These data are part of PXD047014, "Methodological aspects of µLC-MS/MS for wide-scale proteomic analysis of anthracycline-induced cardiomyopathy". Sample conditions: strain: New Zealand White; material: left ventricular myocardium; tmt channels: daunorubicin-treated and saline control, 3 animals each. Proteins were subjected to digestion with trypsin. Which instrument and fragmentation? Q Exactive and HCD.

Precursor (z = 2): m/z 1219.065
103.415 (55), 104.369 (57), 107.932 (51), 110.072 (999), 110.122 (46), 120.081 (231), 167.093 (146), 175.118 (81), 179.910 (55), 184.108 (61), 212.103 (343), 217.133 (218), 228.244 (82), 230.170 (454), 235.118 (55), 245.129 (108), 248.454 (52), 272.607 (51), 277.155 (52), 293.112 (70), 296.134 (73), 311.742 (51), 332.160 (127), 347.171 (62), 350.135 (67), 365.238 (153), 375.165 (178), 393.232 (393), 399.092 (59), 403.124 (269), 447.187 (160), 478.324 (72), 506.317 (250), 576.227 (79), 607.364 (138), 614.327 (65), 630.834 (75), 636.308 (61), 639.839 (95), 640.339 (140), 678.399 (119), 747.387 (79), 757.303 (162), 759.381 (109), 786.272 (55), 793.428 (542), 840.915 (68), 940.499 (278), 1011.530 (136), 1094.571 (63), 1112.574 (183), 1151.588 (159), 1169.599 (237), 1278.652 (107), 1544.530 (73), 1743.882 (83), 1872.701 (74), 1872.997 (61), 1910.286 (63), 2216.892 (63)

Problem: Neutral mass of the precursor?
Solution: Applying (m/z − 1.00728) × 2 yields 2436.115 Da.

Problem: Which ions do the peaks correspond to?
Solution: 757.30: y6, 393.23: b1 +[TMT6plex]-Y, 506.32: b2 +I, 607.36: b3 +T, 678.40: b4 +A, 793.43: b5 +D, 940.50: b6 +F, 1011.53: b7 +A, 1112.57: b8 +T, 1169.60: b9 +G, 759.38: b12++ +HPN, 840.92: b13++ +Y, 293.11: y2-H2O, 1094.57: b8-H2O, 1151.59: b9-H2O, 365.24: a1, 478.32: a2, 184.11: int. PN-CO, 212.10: int. PN, 217.13: int. PF-CO, 235.12: int. HP, 245.13: int. PF, 296.13: int. TGH, 332.16: int. PFS, 350.14: int. FSD, 375.17: int. PNY, 447.19: int. PFSD, 576.23: int. PFSDE, 110.07: imm. H, 120.08: imm. F, 230.17: tag ion

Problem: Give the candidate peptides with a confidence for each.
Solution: [TMT6plex]-YITADFATGHPNYPFSDEY (prob. 0.99)